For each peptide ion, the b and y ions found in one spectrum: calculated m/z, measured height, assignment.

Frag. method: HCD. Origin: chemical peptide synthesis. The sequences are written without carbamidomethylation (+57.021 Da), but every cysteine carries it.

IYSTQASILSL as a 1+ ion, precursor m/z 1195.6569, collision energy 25
593.293; 250 (b5)
664.330; 518 (b6)
751.362; 624 (b7)
864.446; 999 (b8)
977.530; 749 (b9)
1064.562; 268 (b10)

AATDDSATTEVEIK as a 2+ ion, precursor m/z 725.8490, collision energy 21
143.081; 160 (b2)
147.113; 190 (y1)
244.129; 180 (b3)
260.197; 200 (y2)
359.156; 160 (b4)
389.239; 290 (y3)
474.183; 230 (b5)
488.308; 170 (y4)
561.215; 200 (b6)
617.350; 130 (y5)
632.252; 180 (b7)
654.812; 999 (y12++)
690.330; 90 (y13++)
718.398; 330 (y6)
733.300; 100 (b8)
819.446; 679 (y7)
834.348; 50 (b9)
890.483; 460 (y8)
963.390; 80 (b10)
977.515; 410 (y9)
1062.459; 140 (b11)
1092.542; 390 (y10)
1191.501; 110 (b12)
1207.569; 370 (y11)
1304.585; 90 (b13)
1308.617; 150 (y12)

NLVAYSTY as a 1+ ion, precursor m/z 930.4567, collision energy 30
182.081; 70 (y1)
228.134; 739 (b2)
283.129; 180 (y2)
327.203; 999 (b3)
370.161; 70 (y3)
398.240; 559 (b4)
561.303; 80 (b5)
648.335; 30 (b6)

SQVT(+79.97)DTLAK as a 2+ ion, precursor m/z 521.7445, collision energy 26
147.113; 190 (y1)
216.098; 999 (b2)
218.150; 150 (y2)
315.166; 130 (b3)
331.234; 60 (y3)
414.199; 30 (y7++)
432.282; 110 (y4)
478.228; 60 (y8++)
547.309; 110 (y5)
611.207; 30 (b5)
712.255; 20 (b6)
728.323; 190 (y6)
827.391; 470 (y7)
896.376; 20 (b8)

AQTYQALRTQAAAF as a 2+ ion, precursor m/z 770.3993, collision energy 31
166.086; 470 (y1)
200.103; 999 (b2)
237.123; 579 (y2)
301.151; 579 (b3)
308.160; 50 (y3)
379.198; 40 (y4)
464.214; 100 (b4)
466.751; 40 (b8++)
507.256; 30 (y5)
517.275; 100 (b9++)
538.796; 20 (y10++)
581.304; 150 (b10++)
592.273; 50 (b5)
608.304; 170 (y6)
616.823; 270 (b11++)
652.341; 100 (b12++)
663.310; 80 (b6)
687.860; 30 (b13++)
764.405; 310 (y7)
776.394; 30 (b7)
877.489; 290 (y8)
932.495; 280 (b8)
948.526; 470 (y9)
1033.542; 180 (b9)
1076.585; 430 (y10)
1161.601; 170 (b10)
1232.638; 160 (b11)
1239.648; 280 (y11)
1303.675; 180 (b12)
1340.696; 410 (y12)
1374.712; 60 (b13)

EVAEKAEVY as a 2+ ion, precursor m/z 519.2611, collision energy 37
182.081; 999 (y1)
229.118; 170 (b2)
281.150; 120 (y2)
300.155; 130 (b3)
429.198; 40 (b4)
557.293; 100 (b5)
609.324; 120 (y5)
628.330; 340 (b6)
738.367; 50 (y6)
757.373; 110 (b7)
809.404; 100 (y7)
856.441; 10 (b8)

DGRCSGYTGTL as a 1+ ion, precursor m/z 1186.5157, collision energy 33
329.157; 150 (b3)
489.187; 60 (b4)
576.219; 50 (b5)
796.304; 30 (b7)
897.352; 50 (b8)
954.373; 40 (b9)
1055.421; 90 (b10)
1071.489; 999 (y10)